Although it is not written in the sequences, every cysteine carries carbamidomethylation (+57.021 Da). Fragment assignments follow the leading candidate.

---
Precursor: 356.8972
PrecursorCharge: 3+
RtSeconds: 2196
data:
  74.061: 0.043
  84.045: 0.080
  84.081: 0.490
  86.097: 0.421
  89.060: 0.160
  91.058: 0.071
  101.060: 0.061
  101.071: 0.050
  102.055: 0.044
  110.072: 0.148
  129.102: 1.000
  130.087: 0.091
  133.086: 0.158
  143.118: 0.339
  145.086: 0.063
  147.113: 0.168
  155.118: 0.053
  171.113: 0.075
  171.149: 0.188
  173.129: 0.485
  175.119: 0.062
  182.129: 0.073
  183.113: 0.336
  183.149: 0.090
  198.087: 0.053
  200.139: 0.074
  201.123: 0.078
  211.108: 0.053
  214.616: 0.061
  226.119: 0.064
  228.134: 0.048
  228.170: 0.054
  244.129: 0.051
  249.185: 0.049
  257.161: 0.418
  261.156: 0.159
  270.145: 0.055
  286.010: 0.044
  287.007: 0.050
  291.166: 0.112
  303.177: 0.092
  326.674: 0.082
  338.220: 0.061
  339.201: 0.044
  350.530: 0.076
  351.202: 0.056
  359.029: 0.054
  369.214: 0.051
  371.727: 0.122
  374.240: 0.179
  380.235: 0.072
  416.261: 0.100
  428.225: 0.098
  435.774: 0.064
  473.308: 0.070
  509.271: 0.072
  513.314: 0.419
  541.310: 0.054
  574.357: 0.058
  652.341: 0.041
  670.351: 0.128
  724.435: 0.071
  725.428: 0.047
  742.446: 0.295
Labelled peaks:
147.113,y1 +K
74.061,y1++
261.156,y2 +N
374.240,y3 +L
473.308,y4 +V
574.357,y5 +T
742.446,y7 +PA
371.727,y7++
435.774,y8++ +K
129.102,y1-H2O
130.087,y1-NH3
244.129,y2-NH3
724.435,y7-H2O
155.118,b3-H2O++
171.149,a2
270.145,internal-PAT
369.214,internal-PATV
84.081,Imm-K-NH3
86.097,Imm-L/I
Best match: VVKPATVLNK, probability 99%
Modifications: none; Theoretical neutral mass: 1067.6703 Da; Precursor error: -0.5 ppm; Matched intensity: 42%; Backbone bonds with an ion: 7 of 9; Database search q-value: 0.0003; Measured neutral mass: 1067.670 Da

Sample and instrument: Sample: Segatella baroniae B14. The sample: strain: B14; material: cells; medium: M2-B. The protease used was trypsin. For these measurements the instrument was Q Exactive HF and fragmentation was done by HCD.